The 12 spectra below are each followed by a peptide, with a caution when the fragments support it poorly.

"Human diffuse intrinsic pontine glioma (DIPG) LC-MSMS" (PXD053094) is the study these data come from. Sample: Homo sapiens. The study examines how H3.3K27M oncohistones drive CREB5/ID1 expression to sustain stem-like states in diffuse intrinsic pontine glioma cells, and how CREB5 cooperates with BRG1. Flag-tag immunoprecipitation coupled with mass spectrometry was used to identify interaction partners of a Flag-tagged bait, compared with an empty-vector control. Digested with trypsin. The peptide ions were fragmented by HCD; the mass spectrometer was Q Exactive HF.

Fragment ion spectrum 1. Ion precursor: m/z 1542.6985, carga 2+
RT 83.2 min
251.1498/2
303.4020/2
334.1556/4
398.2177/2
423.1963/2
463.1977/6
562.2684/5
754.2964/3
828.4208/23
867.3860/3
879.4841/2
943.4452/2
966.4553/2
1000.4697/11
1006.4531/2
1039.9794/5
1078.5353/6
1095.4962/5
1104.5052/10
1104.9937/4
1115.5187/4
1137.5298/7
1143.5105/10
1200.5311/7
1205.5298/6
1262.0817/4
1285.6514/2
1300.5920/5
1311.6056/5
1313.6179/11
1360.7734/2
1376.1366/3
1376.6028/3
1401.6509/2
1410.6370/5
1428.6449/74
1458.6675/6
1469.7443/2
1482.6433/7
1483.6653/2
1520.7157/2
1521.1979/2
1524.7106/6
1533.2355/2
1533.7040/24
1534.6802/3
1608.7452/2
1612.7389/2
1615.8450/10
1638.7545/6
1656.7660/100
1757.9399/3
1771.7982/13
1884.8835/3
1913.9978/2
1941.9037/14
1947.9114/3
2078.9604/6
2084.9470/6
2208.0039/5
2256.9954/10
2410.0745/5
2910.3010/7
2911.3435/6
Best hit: FWEVISDEHGIDPTGTYHGDSD(-18.01)LQLDR
Probability: 35%
Lower-ranked matches: FWEVISDEHGIDPTGTYHGDSDLQLD(-18.01)R (35%); FWEVISDEHGIDPTGTYHGDS(-18.01)DLQLDR (15%)
Too few site-determining ions to place the modification firmly.
Annotated peaks (best match): y7 (828.42); y8 (943.45); y9 (1000.47); y10 (1137.53); y11 (1300.59); y12 (1401.65); y13 (1458.67); y15 (1656.77); y16 (1771.80); y17 (1884.88); y18 (1941.90); y19 (2078.96); y19^2 (1039.98); y20 (2208.00); y20^2 (1104.51); y22 (2410.07); y22^2 (1205.53); y23^2 (1262.08); y24^2 (1311.61); y25^2 (1376.14); b2 (334.16); b3 (463.20); b4 (562.27); b8 (1006.45); b9 (1143.51); b10 (1200.53); b11 (1313.62); b12 (1428.64); b17 (1947.91); b18 (2084.95); b20 (2257.00); b26 (2910.30); y15-H2O (1638.75); y20-H2O^2 (1095.50); b12-H2O (1410.64); b14-H2O (1608.75); a9 (1115.52); precursor-H2O^2 (1533.70)

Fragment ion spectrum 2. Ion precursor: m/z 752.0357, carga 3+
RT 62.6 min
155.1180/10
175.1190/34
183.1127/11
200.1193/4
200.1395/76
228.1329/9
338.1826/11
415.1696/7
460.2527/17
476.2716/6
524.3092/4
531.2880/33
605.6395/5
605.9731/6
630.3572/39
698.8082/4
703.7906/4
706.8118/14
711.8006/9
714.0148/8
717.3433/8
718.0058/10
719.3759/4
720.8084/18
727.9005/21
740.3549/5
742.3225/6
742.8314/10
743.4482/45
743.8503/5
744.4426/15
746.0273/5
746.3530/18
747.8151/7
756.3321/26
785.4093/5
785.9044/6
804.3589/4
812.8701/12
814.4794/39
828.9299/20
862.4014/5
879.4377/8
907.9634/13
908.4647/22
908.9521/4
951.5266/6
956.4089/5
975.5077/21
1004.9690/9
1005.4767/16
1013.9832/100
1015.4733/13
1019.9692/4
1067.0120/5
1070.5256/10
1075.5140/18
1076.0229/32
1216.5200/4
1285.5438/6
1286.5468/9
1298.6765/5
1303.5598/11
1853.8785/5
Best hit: NID(-18.01)DGTSDRPYSHALVAGIDR
Probability: 45%
Lower-ranked matches: NIDD(-18.01)GTSDRPYSHALVAGIDR (45%)
Too few site-determining ions to place the modification firmly.
Annotated peaks (best match): y1 (175.12); y4 (460.25); y5 (531.29); y6 (630.36); y7 (743.45); y8 (814.48); y9 (951.53); y9^2 (476.27); y12 (1298.68); y13^2 (727.90); y14^2 (785.41); y15^2 (828.93); y16^2 (879.44); y17^2 (907.96); y19^2 (1013.98); y20^2 (1070.53); y20^3 (714.01); b2 (228.13); b9 (956.41); b11 (1216.52); b12 (1303.56); b13^2 (720.81); b14^2 (756.33); b15^2 (812.87); b16^2 (862.40); y13-NH3^2 (719.38); y19-H2O^2 (1004.97); y19-NH3^2 (1005.48); b12-H2O (1285.54); b12-NH3 (1286.55); b13-H2O^2 (711.80); b14-NH3^2 (747.82); b15-NH3^2 (804.36); a2 (200.14); precursor-H2O^3 (746.03); precursor-NH3^3 (746.35); y14^2+i (785.90); y17^2+i (908.46)

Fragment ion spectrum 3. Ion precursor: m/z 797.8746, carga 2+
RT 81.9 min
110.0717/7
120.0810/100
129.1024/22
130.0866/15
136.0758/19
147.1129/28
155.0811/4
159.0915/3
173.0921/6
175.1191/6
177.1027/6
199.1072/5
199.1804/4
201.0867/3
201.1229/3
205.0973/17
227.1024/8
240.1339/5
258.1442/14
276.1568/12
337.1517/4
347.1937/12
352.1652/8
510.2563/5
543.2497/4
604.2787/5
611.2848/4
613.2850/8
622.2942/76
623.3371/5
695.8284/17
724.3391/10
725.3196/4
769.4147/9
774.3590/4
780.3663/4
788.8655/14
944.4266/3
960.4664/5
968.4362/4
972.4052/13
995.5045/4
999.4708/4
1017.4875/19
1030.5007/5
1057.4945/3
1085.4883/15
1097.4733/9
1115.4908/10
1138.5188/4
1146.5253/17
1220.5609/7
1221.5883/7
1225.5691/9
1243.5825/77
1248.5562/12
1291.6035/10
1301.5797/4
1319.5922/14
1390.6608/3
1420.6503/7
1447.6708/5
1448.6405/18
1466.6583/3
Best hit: FGFPEGSVELYAEK, carrying a sodium ion in place of a proton (+21.982 Da) at an undetermined site
Probability: 90%
Annotated peaks: y1 (147.11); y2 (276.16); y3 (347.19); y4 (510.26); y5 (623.34); y6 (774.36); y8 (960.47); y9 (1017.49); y10 (1146.53); y11 (1243.58); y11^2 (622.29); y12 (1390.66); y12^2 (695.83); y13 (1447.67); y13^2 (724.34); b2 (205.10); b3 (352.17); b9 (972.41); b10 (1085.49); b11 (1248.56); b12 (1319.59); b13 (1448.64); y1-H2O (129.10); y1-NH3 (130.09); y2-H2O (258.14); y9-H2O (999.47); y11-H2O (1225.57); y11-H2O^2 (613.29); b12-H2O (1301.58); a2 (177.10); a10 (1057.49); a11 (1220.56); a12 (1291.60); precursor-H2O^2 (788.87); AE-CO internal (173.09); PE-CO internal (199.11); AE internal (201.09); PE internal (227.10); imm F (120.08); imm Y (136.08)

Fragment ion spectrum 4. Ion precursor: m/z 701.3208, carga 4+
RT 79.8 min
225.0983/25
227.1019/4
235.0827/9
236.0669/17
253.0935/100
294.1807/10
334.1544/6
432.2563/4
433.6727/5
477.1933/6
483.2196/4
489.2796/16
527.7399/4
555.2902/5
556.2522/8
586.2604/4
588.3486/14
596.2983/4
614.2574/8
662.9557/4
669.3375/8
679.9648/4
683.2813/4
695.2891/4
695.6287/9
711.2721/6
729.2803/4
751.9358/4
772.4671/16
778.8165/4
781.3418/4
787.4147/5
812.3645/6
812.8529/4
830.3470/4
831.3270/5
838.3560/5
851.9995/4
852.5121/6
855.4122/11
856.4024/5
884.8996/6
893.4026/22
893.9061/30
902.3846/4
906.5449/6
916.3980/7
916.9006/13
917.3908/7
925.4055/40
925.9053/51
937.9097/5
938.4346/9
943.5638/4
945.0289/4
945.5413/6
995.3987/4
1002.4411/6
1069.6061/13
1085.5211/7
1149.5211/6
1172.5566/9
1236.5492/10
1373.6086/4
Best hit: unknown

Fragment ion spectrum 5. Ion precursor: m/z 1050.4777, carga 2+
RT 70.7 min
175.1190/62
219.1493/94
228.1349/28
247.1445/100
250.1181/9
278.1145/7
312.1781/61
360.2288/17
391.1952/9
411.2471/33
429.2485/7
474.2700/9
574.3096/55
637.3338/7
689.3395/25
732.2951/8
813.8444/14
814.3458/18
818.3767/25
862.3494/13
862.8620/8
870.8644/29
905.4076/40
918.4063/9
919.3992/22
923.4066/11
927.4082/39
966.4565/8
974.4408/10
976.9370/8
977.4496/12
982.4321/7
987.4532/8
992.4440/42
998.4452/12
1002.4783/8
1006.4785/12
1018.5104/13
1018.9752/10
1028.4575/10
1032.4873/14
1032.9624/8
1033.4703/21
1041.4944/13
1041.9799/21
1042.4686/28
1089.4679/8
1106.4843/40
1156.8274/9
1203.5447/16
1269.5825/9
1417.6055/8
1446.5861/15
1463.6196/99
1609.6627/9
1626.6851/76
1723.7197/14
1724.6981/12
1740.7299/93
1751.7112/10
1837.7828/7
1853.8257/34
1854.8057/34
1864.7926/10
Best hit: FVINYD(-18.01)YPNSSEDYVHR
Probability: 90%
Modified residues: dehydration on D6; Chemical formula: C96H130N24O30; Theoretical neutral mass: 2098.9385 Da; Mass error: +1.1 ppm; Residues the ladder does not order: D6-Y7
Annotated peaks: y1 (175.12); y2 (312.18); y3 (411.25); y4 (574.31); y5 (689.34); y6 (818.38); y7 (905.41); y8 (992.44); y9 (1106.48); y10 (1203.54); y12 (1463.62); y13 (1626.69); y13^2 (813.84); y14 (1740.73); y14^2 (870.86); y15 (1853.83); y15^2 (927.41); y16^2 (976.94); b2 (247.14); b3 (360.23); b4 (474.27); b5 (637.33); y8-H2O (974.44); y9-NH3 (1089.47); y12-NH3 (1446.59); y13-NH3 (1609.66); y14-NH3^2 (862.35); y15-H2O^2 (918.41); b8-NH3 (977.45); a2 (219.15); IN internal (228.13); NY-CO internal (250.12); NY internal (278.11); INY internal (391.20); y13^2+i (814.35)

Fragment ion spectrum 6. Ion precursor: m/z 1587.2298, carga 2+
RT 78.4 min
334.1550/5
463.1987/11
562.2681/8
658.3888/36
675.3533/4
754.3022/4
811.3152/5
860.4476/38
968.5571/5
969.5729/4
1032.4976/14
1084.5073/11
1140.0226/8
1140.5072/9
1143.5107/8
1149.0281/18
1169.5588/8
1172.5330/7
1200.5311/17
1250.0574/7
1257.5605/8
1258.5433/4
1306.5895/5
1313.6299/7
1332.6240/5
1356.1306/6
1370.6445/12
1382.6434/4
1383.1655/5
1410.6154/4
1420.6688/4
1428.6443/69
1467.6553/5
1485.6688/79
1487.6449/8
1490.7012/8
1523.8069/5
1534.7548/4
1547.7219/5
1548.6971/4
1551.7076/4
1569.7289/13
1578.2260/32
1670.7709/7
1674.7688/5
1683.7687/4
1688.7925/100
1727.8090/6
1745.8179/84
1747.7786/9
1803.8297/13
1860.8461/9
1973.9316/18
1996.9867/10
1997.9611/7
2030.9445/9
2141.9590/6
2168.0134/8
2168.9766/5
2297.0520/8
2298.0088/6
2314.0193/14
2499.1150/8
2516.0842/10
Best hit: no confident match

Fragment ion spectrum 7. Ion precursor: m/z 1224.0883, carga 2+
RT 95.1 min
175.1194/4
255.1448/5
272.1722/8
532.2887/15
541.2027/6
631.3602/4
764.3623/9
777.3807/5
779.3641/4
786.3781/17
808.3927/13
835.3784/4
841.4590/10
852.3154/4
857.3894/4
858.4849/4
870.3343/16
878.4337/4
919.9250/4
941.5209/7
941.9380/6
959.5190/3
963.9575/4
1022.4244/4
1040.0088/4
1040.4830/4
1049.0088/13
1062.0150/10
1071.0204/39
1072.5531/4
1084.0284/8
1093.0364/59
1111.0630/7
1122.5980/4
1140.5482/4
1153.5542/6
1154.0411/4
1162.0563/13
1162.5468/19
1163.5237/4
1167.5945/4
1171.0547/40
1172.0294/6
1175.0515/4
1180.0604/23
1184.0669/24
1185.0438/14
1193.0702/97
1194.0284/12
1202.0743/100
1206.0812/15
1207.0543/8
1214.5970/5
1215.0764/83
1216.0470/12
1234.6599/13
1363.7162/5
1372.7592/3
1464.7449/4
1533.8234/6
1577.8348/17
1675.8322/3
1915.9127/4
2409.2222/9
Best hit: FDGALNVDLTEFQTNLVPYPR + a potassium ion in place of a proton (+37.956 Da) (site open)
Probability: 90%
Annotated peaks: y1 (175.12); y2 (272.17); y4 (532.29); y5 (631.36); y7 (858.48); y8 (959.52); y10 (1234.66); y11 (1363.72); y12 (1464.74); y13 (1577.83); b8 (870.33); b17 (1915.91); y2-NH3 (255.14); y7-NH3 (841.46); y8-H2O (941.52); y14-NH3 (1675.83); precursor-H2O^2 (1215.08)

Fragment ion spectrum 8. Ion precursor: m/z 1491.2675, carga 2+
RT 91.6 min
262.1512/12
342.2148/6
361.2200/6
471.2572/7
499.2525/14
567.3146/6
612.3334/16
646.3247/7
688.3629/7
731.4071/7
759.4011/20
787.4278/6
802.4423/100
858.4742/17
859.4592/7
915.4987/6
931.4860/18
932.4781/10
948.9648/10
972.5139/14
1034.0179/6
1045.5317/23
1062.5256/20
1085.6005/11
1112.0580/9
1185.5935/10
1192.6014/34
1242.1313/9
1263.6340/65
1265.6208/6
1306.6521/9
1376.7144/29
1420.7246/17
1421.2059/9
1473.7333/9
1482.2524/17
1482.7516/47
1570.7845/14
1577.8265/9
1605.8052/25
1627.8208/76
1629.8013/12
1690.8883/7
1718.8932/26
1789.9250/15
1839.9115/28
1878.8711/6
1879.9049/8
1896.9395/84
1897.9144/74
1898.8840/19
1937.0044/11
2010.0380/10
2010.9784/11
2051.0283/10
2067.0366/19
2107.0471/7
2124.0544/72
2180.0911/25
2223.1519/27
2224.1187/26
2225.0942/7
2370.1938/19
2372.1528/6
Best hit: unidentified

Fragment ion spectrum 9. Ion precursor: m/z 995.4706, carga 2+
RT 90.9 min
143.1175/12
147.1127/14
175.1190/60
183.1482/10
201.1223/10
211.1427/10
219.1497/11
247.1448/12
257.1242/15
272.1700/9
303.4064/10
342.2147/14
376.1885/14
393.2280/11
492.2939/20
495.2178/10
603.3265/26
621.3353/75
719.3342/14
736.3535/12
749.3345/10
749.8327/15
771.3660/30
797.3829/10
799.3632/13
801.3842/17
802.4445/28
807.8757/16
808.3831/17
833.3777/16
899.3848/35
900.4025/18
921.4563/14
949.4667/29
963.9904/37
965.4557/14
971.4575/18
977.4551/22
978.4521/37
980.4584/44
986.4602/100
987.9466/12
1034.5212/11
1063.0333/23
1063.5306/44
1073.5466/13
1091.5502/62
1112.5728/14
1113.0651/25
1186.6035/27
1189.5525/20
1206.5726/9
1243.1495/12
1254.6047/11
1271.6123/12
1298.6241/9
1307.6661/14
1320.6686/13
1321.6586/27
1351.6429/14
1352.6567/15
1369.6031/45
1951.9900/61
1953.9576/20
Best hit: no confident match

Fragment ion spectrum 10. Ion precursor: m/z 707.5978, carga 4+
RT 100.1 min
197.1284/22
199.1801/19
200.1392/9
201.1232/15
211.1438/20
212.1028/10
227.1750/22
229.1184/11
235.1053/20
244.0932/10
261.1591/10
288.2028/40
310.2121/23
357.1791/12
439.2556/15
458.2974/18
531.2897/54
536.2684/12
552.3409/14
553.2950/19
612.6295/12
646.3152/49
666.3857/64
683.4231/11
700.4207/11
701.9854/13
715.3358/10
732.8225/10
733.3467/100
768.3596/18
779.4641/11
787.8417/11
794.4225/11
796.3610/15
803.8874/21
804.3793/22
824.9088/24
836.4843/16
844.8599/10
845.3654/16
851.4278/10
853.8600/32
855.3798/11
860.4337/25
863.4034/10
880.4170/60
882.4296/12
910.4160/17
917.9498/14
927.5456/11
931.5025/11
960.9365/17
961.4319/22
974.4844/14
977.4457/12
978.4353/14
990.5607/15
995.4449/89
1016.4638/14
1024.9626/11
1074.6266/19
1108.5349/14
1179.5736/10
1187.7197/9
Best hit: IPVIENLGATLDQFDAIDFSDNEIR with a sodium ion in place of a proton (+21.982 Da); the site is not settled
Probability: 90%
Annotated peaks: y2 (288.20); y4 (531.29); y5 (646.32); y6 (733.35); y7 (880.42); y8 (995.44); y9 (1108.53); y10 (1179.57); y13^2 (796.36); y14^2 (853.86); y15^2 (910.42); y16^2 (960.94); y18^2 (1024.96); b2 (211.14); b3 (310.21); b5 (552.34); b6 (666.39); b7 (779.46); b8 (836.48); y6-H2O (715.34); y7-NH3 (863.40); y8-H2O (977.45); y13-NH3^2 (787.84); y14-H2O^2 (844.86); y14-NH3^2 (845.37); y18-NH3^2 (1016.46); b10-H2O (990.56); PV internal (197.13); LD-CO internal (201.12); LD internal (229.12); EN internal (244.09); IEN internal (357.18); PVIE internal (439.26); PVIEN internal (553.30); y16^2+i (961.43)

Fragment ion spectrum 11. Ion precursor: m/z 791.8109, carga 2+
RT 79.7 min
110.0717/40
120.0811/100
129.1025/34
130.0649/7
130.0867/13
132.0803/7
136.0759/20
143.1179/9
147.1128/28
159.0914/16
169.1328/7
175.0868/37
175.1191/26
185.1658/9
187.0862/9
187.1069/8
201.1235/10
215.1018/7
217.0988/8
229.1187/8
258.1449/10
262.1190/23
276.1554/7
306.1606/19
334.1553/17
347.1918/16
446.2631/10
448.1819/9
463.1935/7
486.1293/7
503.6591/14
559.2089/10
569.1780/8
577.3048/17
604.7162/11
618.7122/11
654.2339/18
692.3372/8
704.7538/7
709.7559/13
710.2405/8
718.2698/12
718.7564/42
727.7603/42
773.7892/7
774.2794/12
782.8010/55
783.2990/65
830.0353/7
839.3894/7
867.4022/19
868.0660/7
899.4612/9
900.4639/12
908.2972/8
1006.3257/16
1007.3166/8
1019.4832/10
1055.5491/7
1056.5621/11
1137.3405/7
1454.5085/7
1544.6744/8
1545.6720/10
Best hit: FNADEFEDMVAEK plus a potassium ion in place of a proton (+37.956 Da), site not determined
Probability: 90%
Annotated peaks: y1 (147.11); y2 (276.16); y3 (347.19); y4 (446.26); y5 (577.30); y6 (692.34); y12^2 (718.27); b2 (262.12); b4 (448.18); b8 (1006.33); b9 (1137.34); y1-H2O (129.10); y1-NH3 (130.09); y2-H2O (258.14); y9-H2O^2 (559.21); y12-NH3^2 (709.76); precursor-H2O^2 (782.80); precursor-NH3^2 (783.30); imm F (120.08)

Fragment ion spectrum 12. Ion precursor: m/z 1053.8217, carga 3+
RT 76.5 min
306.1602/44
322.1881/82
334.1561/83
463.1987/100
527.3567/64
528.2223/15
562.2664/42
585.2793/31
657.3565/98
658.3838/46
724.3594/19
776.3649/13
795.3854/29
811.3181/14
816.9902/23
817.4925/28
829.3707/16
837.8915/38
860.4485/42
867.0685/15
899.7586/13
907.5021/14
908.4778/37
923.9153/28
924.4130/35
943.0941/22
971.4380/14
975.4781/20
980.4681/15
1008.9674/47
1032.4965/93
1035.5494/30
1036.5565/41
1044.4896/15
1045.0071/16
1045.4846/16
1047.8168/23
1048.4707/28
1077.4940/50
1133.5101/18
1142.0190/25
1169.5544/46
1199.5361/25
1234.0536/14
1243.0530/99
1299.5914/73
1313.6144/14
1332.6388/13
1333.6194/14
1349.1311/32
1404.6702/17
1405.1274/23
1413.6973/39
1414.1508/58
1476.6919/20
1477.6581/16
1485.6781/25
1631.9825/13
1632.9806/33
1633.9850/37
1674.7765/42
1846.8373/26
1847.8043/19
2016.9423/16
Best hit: no reliable match